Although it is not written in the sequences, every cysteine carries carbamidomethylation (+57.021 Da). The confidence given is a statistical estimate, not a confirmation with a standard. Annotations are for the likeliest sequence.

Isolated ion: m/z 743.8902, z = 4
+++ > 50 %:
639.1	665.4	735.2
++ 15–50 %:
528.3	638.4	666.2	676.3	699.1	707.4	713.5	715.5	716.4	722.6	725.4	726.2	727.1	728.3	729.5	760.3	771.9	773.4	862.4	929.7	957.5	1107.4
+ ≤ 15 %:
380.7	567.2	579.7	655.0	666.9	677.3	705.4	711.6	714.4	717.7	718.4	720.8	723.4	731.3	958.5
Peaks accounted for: no assignments
Ranking: none found

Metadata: The digesting enzyme was trypsin. Fragmentation was carried out by CID. Fragment masses are of low resolution, good to about 0.5 m/z.